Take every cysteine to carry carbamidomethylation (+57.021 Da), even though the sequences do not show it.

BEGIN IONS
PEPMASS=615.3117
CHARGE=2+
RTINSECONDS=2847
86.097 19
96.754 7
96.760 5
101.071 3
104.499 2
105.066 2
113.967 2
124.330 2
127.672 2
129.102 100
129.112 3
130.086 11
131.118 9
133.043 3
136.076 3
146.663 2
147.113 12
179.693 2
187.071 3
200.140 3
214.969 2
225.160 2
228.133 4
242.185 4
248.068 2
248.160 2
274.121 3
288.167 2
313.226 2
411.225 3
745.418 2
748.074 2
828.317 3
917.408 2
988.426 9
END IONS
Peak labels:
L/I immonium	86.097
y1-H2O	129.102
y1-NH3	130.086
Y immonium	136.076
y1	147.113
b2-NH3	225.160
b2	242.185
y2	248.160
b3	313.226
y3	411.225
y7	917.408
y8	988.426
Possible sequences: {"LKANNYDYTK": "99%"}
PTMs: none | Formula: C55H84N14O18 | Mass error: +0.0 ppm | Explained intensity: 71% | Protein: Letm1 RBD domain-containing protein (TRIADDRAFT_63756, B3RS84)

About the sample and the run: Species of origin: Trichoplax sp. H2. Sample conditions: material: whole animals. Proteolytic enzyme: trypsin. Peptides were fragmented with HCD and the spectra were recorded on Q Exactive.